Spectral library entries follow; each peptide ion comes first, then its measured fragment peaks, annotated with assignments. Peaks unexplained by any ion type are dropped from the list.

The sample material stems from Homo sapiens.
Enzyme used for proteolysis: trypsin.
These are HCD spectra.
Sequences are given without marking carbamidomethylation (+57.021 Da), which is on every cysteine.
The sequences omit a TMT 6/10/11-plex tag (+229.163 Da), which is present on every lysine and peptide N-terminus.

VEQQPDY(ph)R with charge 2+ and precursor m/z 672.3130
997.365[382] (y7-H2O)
926.477[4288] (b6)
908.470[428] (b6-H2O)
869.317[639] (y6-NH3)
714.396[2692] (b4)
686.401[592] (a4)
663.798[689] (p-NH3(2+))
630.226[989] (y4)
623.323[1680] (p-H3PO4(2+))
613.201[870] (y4-NH3)
586.337[1898] (b3)
516.146[347] (y3-NH3)
458.279[1853] (b2)
430.285[468] (a2)
418.147[10000] (y2)
401.121[542] (y2-NH3)
329.238[1870] (b1)
301.243[1348] (a1)
230.169[3433] (cleaved tag)
216.041[1055] (imm Y(ph))
175.119[2608] (y1)
158.092[840] (y1-NH3)
136.075[453] (imm Y)
112.087[388] (imm R-NH3)
102.055[492] (imm E)
Confidence in the match: high, 99%

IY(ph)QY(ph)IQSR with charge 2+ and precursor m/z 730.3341
857.352[744] (y6-NH3)
721.330[793] (p-H2O(2+))
681.345[2177] (p-H3PO4(2+))
503.292[1664] (y4)
486.266[422] (y4-NH3)
390.208[1804] (y3)
373.182[860] (y3-NH3)
372.197[395] (y3-H2O)
343.253[4180] (b1)
315.258[8540] (a1)
262.150[2214] (y2)
245.124[1877] (y2-NH3)
244.140[358] (y2-H2O)
230.170[10000] (cleaved tag)
216.042[1337] (imm Y(ph))
175.118[6973] (y1)
158.092[1805] (y1-NH3)
157.108[395] (y1-H2O)
136.075[674] (imm Y)
112.087[1372] (imm R-NH3)
101.071[1074] (imm Q)
Confidence in the match: high, 99%

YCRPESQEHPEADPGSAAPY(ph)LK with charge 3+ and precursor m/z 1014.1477
1828.803[202] (b13)
1416.648[1710] (b9)
1399.633[279] (b9-NH3)
1388.654[523] (a9)
1279.590[1261] (b8)
1262.567[276] (b8-NH3)
1251.597[372] (a8)
1212.619[1952] (y9)
1194.609[233] (y9-H2O)
1150.546[237] (b7)
1106.500[196] (b18(2+))
1097.990[275] (b18-NH3(2+))
1026.954[479] (b16-NH3(2+))
1026.455[203] (b16-H2O(2+))
1008.475[264] (p-NH3(3+))
982.937[222] (b15-H2O(2+))
971.512[532] (y6)
935.460[378] (b5)
915.408[10000] (b13(2+) 13C)
914.907[5391] (b13(2+))
906.402[1080] (b13-NH3(2+))
905.902[584] (b13-H2O(2+))
900.477[1626] (y5)
857.392[612] (b12(2+))
829.439[6626] (y4)
822.376[2043] (b11(2+) 13C)
821.876[1447] (b11(2+))
811.428[192] (y4-H2O)
757.352[331] (b10(2+))
732.386[382] (y3)
709.328[3406] (b9(2+) 13C)
708.828[2333] (b9(2+))
700.318[350] (b9-NH3(2+))
699.823[214] (b9-H2O(2+))
640.299[1604] (b8(2+))
489.358[896] (y2)
454.173[282] (int(PY(ph)L))
415.223[1197] (y4(2+))
413.165[2081] (int(PEAD))
393.233[466] (b1)
384.186[474] (int(PGSAA))
376.274[2356] (y1)
341.089[591] (int(PY(ph)))
313.150[281] (int(PGSA))
298.139[562] (int(PEA))
242.113[249] (int(PGS))
235.118[365] (int(HP))
230.170[2103] (cleaved tag)
227.102[994] (int(PE))
199.107[386] (int(PE-CO))
110.071[1219] (imm H)
Confidence in the match: high, 99%